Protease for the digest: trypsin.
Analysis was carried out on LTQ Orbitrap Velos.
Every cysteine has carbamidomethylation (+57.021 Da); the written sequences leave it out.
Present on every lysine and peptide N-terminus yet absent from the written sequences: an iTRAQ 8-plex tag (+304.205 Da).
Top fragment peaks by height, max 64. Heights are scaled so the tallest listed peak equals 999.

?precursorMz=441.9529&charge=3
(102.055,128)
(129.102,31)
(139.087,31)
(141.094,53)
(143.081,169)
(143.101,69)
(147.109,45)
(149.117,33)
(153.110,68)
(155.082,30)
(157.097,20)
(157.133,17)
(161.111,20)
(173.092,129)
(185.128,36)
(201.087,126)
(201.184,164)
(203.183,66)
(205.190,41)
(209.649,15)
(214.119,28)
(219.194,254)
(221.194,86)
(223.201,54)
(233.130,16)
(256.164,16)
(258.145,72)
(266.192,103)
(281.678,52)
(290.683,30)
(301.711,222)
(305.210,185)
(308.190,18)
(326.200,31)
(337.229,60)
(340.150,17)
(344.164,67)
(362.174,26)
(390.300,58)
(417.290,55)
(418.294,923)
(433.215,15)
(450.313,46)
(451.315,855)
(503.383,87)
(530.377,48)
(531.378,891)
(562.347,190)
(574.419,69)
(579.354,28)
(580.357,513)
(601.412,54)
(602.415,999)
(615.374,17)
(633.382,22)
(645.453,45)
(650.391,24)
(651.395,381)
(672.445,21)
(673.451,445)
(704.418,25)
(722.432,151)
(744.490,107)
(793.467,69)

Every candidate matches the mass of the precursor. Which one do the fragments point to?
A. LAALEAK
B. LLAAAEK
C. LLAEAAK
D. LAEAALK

LLAAAEK, option B. Number of matched b and y ions: 5 for A, 12 for B, 6 for C and 2 for D.

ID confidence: 0.99
Labelled peaks:
* 102.055 = imm. E
* 143.081 = int(AA)
* 157.133 = int(LA-CO)
* 173.092 = int(AE-CO)
* 185.128 = int(LA)
* 201.087 = int(AE)
* 214.119 = int(AAA)
* 256.164 = int(LAA)
* 281.678 = y2-H2O++
* 290.683 = y2++
* 305.210 = whole tag
* 326.200 = y3++
* 390.300 = a1
* 418.294 = b1
* 451.315 = y1
* 503.383 = a2
* 531.378 = b2
* 562.347 = y2-H2O
* 574.419 = a3
* 580.357 = y2
* 602.415 = b3
* 633.382 = y3-H2O
* 645.453 = a4
* 651.395 = y3
* 673.451 = b4
* 704.418 = y4-H2O
* 722.432 = y4
* 744.490 = b5
* 793.467 = y5